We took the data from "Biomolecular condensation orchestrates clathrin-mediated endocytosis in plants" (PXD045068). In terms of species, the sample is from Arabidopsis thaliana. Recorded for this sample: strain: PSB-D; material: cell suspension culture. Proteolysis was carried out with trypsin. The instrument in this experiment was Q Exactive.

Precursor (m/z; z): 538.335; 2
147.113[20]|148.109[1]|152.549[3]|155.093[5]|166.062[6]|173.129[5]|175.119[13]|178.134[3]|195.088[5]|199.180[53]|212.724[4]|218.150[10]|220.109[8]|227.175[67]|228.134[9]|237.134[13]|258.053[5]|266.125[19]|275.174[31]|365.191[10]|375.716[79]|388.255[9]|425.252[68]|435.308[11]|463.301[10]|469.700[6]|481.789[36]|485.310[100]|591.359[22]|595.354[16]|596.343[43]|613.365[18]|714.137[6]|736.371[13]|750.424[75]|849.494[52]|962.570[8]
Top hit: LLVHQPIGAK
Confidence in the match: near certain, 99%
Lower-ranked matches: none
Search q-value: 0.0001
Marked peaks: 147.113 y(1), 199.180 a(2), 218.150 y(2), 227.175 b(2), 237.134 int(VH), 266.125 int(HQ), 275.174 y(3), 365.191 int(VHQ), 375.716 y(7)++, 388.255 y(4), 425.252 y(8)++, 435.308 a(4), 463.301 b(4), 481.789 y(9)++, 485.310 y(5), 591.359 b(5), 596.343 y(6)-NH3, 613.365 y(6), 750.424 y(7), 849.494 y(8), 962.570 y(9)